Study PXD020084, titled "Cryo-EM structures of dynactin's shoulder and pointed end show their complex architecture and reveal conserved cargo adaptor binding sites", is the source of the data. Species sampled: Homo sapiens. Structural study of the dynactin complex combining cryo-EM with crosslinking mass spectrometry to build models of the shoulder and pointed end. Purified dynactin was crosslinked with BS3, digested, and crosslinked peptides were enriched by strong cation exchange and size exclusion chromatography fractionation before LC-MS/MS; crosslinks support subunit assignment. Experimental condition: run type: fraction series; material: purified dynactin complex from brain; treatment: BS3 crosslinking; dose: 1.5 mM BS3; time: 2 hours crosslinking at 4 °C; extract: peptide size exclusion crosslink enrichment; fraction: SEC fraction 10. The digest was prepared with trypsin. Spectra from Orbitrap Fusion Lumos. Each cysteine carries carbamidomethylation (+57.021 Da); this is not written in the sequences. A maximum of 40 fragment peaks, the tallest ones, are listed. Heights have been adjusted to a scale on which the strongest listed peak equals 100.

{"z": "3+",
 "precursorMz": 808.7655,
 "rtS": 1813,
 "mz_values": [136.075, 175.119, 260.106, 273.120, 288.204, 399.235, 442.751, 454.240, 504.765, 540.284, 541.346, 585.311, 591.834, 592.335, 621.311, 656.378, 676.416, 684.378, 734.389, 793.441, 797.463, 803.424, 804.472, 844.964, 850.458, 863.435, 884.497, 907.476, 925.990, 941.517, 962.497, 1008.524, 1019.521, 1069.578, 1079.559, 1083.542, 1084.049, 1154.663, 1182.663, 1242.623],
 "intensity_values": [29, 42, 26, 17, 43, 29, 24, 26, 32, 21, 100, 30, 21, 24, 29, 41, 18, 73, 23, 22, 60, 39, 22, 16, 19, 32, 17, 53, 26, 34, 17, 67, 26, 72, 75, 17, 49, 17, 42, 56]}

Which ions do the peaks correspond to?
175.119 (y1), 541.346 (y5), 656.378 (y6), 850.458 (y8), 907.476 (y9), 454.240 (y9++), 1008.524 (y10), 504.765 (y10++), 1079.559 (y11), 540.284 (y11++), 1242.623 (y12), 585.311 (b7), 684.378 (b8), 797.463 (b9), 399.235 (b9++), 884.497 (b10), 442.751 (b10++), 941.517 (b11), 1069.578 (b12), 1182.663 (b13), 591.834 (b13++), 1154.663 (a13), 273.120 (int. SGQ), 136.075 (imm Y), 592.335 (b13++ isotope)

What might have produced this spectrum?
RSGAGVGVLSGQLYATGGHDGPLVR (0.99)